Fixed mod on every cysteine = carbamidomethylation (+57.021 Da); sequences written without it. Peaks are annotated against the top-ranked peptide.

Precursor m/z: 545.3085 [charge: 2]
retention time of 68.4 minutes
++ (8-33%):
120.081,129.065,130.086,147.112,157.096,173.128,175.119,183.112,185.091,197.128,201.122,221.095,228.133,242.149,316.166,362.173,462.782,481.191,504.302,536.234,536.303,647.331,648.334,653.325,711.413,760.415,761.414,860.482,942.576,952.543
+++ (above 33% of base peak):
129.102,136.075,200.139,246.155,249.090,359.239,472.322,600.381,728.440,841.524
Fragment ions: 175.12 (y1) | 246.16 (y2) | 359.24 (y3) | 472.32 (y4) | 600.38 (y5) | 728.44 (y6) | 841.52 (y7) | 942.58 (y8) | 249.09 (b2) | 362.17 (b3) | 711.41 (y6-17) | 462.78 (y8-18^2+) | 185.09 (b2-64) | 221.10 (a2) | 536.30 (parent-18^2+) | 242.15 (LQ internal)
Peptide: M(ox)TLQQILAR (firm)
PTMs: oxidation on M1 | Molecular formula: C46H84N14O14S | Protein match: Zeaxanthin epoxidase, chloroplastic (AXG93_2381s1240, A0A176VND1) | Taxon: Marchantia polymorpha | Neutral mass: 1088.602 Da

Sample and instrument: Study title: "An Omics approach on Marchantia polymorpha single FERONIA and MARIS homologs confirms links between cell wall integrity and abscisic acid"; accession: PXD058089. In terms of species, the sample is from Marchantia polymorpha. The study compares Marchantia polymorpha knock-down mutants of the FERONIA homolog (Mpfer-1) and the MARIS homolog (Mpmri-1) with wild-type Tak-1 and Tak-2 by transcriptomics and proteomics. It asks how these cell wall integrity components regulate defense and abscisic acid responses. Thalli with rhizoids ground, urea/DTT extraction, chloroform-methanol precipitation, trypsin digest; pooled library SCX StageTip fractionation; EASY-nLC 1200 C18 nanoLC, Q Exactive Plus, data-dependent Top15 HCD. Experimental condition: run type: fraction series; material: thallus with rhizoids; pooled conditions: Tak-1, Tak-2, Mpfer-1, Mpmri-1; extract: strong cation exchange fractionation; fraction: SCX fraction 6. The enzyme used for digestion was trypsin. Setup: Q Exactive Plus, HCD.